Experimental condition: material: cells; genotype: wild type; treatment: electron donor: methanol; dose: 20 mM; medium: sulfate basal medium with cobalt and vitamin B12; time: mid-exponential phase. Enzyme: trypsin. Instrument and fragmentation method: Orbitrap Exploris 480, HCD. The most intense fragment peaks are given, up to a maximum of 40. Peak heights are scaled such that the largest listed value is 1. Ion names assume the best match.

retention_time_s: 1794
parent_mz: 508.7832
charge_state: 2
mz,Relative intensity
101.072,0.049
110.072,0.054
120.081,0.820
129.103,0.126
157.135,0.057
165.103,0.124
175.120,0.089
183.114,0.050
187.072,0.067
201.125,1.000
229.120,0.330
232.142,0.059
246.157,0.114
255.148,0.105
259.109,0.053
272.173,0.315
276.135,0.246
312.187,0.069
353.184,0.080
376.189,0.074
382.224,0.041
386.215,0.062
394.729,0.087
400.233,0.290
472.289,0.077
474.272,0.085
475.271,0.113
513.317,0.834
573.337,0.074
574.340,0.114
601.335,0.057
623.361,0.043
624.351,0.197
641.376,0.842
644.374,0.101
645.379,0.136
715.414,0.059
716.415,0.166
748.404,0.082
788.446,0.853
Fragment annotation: y1 +R at 175.120, y2 +P at 272.173, y3 +Q at 400.233, y4 +I at 513.317, y5 +Q at 641.376, y6 +F at 788.446, y6^2+ at 394.729, b2 +DL at 229.120, b3 +F at 376.189, y2-NH3 at 255.148, y3-H2O at 382.224, y5-NH3 at 624.351, y6-NH3^2+ at 386.215, a2 at 201.125, FQ internal at 276.135, imm Q at 101.072, imm F at 120.081
Leading candidate: DLFQIQPR (prob. 0.99)
Formula: C46H73N13O13 | Calculated monoisotopic mass: 1015.5451 Da | Precursor error: +6.7 ppm | Matched intensity: 76% | Bonds covered: 6 of 7 | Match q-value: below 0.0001 | Protein: DUF3696 domain-containing protein (C3Y92_05975, A0A4P6HI39) | Position in protein: 139-146 | Neutral mass: 1015.552 Da